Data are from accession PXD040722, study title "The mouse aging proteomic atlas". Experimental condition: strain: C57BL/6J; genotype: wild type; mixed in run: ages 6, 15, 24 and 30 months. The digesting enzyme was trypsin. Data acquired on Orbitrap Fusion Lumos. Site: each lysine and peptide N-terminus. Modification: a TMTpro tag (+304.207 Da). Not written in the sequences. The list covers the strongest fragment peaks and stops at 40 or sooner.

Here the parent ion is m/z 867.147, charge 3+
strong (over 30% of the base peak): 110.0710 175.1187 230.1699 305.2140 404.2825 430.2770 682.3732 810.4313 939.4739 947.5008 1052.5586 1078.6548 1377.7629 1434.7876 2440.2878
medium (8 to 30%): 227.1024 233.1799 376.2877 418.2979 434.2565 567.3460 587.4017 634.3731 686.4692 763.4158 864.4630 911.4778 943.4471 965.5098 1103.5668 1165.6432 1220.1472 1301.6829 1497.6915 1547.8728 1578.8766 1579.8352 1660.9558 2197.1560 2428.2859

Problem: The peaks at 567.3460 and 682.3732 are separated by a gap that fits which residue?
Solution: The spacing comes out at 115.0272. That corresponds to aspartate (D), residue mass 115.0269.

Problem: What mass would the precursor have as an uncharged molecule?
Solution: Computed: 2598.419 Da. Method: (m/z − 1.00728) × 3.

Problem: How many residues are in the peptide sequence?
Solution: It contains 18 residues.

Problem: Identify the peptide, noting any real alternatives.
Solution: VYDQELLGPSDKSEAALR, near certain, 99%

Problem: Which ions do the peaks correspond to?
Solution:
mz,ion
175.12,y1
430.28,y4
1078.65,y7
1377.76,y10
1434.79,y11
1547.87,y12
1660.96,y13
404.28,b1
567.35,b2
682.37,b3
810.43,b4
939.47,b5
1052.56,b6
1165.64,b7
376.29,a1
911.48,a5
305.21,intact tag

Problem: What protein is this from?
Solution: MICOS complex subunit MIC13 (Micos13, Q8R404), residues 25 to 42.

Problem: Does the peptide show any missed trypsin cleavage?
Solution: 1 altogether: after K12.

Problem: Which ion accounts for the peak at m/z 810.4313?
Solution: That peak, m/z 810.4313, is b4: the first 4 residues (VYDQ), charge 1+.

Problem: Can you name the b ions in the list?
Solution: b1, b2, b3, b4, b5, b6 and b7.